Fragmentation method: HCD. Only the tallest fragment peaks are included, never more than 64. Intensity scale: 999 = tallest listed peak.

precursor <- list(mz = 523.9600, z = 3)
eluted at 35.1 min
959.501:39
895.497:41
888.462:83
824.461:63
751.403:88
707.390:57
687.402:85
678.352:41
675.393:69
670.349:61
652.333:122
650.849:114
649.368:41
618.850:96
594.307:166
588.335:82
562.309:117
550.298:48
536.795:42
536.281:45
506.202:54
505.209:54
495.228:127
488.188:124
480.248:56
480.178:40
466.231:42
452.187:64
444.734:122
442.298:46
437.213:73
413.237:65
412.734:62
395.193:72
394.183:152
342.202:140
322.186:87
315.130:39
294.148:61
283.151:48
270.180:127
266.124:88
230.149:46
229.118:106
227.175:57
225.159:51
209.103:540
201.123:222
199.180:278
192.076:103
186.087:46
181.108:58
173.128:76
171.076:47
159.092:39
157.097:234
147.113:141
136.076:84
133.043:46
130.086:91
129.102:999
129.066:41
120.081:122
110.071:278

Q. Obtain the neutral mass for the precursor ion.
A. Mass (neutral) 1568.858 Da, computed as (m/z − 1.00728) × 3.

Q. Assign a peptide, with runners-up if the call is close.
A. GVLIDLAHVSVATM(ox)K [99%]

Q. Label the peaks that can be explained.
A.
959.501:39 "y9"
895.497:41 "y9-CH4SO"
888.462:83 "y8"
824.461:63 "y8-CH4SO"
751.403:88 "y7"
707.390:57 "y13^2"
687.402:85 "y7-CH4SO"
678.352:41 "?"
675.393:69 "y13-CH4SO^2"
670.349:61 "?"
652.333:122 "y6"
650.849:114 "y12^2"
649.368:41 "?"
618.850:96 "y12-CH4SO^2"
594.307:166 "y11^2"
588.335:82 "b12^2"
562.309:117 "y11-CH4SO^2"
550.298:48 "?"
536.795:42 "y10^2"
536.281:45 "?"
506.202:54 "?"
505.209:54 "?"
495.228:127 "?"
488.188:124 "?"
480.248:56 "y9^2"
480.178:40 "?"
466.231:42 "y4"
452.187:64 "?"
444.734:122 "y8^2"
442.298:46 "?"
437.213:73 "internal-DLAH"
413.237:65 "internal-IDLA"
412.734:62 "y8-CH4SO^2"
395.193:72 "y3"
394.183:152 "?"
342.202:140 "internal-LID"
322.186:87 "internal-LAH"
315.130:39 "?"
294.148:61 "y2"
283.151:48 "y5^2"
270.180:127 "b3"
266.124:88 "?"
230.149:46 "y2-CH4SO"
229.118:106 "internal-ID"
227.175:57 "internal-LI"
225.159:51 "?"
209.103:540 "internal-AH"
201.123:222 "internal-ID-CO"
199.180:278 "internal-LI-CO"
192.076:103 "?"
186.087:46 "?"
181.108:58 "internal-AH-CO"
173.128:76 "?"
171.076:47 "?"
159.092:39 "?"
157.097:234 "b2"
147.113:141 "y1"
136.076:84 "?"
133.043:46 "?"
130.086:91 "y1-NH3"
129.102:999 "a2"
129.066:41 "?"
120.081:122 "?"
110.071:278 "immonium H"